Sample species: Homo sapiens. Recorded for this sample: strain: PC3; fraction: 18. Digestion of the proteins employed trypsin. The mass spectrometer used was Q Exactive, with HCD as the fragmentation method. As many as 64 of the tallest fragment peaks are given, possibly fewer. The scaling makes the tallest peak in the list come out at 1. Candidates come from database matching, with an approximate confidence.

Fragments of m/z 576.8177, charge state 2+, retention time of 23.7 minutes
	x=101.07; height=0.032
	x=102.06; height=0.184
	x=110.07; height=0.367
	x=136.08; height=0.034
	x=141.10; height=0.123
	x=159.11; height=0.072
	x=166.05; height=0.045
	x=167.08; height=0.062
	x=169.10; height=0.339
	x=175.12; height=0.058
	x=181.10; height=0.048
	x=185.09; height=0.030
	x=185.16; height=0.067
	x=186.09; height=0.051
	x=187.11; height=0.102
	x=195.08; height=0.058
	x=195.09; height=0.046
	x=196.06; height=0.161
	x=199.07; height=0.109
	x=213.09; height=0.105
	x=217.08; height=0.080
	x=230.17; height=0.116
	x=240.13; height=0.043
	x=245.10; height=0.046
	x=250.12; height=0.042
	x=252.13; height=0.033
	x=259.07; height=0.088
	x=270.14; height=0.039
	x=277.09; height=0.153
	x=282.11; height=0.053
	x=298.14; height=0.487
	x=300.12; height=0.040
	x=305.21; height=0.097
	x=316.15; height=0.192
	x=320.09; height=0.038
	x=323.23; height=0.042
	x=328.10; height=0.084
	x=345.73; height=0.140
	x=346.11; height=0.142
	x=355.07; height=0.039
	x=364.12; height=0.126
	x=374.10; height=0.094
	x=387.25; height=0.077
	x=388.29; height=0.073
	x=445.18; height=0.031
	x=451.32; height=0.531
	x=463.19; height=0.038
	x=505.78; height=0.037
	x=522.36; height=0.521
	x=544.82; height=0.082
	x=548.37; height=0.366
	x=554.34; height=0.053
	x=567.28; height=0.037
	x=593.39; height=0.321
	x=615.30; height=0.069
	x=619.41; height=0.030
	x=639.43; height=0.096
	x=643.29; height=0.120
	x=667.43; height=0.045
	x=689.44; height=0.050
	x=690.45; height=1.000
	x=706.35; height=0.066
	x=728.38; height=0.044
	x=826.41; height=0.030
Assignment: VSEM(+15.99)PAAK(+304.21) (confidence 99%)
Modifications: oxidation on M4 and a TMTpro tag on K8
Formula: C43[13C]7H86N10[15N]2O16S
Monoisotopic mass: 1151.6181 Da
Explained intensity: 62%
Backbone bonds with an ion: 6 of 7
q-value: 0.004
Protein's organism: Homo sapiens
Observed mass: 1151.621 Da
Annotated peaks: y1 = 451.32, y2 = 522.36, y3 = 593.39, y4 = 690.45, y4^2 = 345.73, b2 = 187.11, b3 = 316.15, b4 = 463.19, b2-H2O = 169.10, b3-H2O = 298.14, b4-H2O = 445.18, b6-CH4SO = 567.28, a2 = 159.11, p-CH4SO^2 = 544.82, int(SE-H2O) = 199.07, int(SE) = 217.08, int(PAA) = 240.13, int(M(+15.99)P) = 245.10, int(EM(+15.99)-H2O) = 259.07, int(EM(+15.99)) = 277.09, int(SEM(+15.99)-H2O) = 346.11, int(SEM(+15.99)) = 364.12, E immonium = 102.06, whole tag = 305.21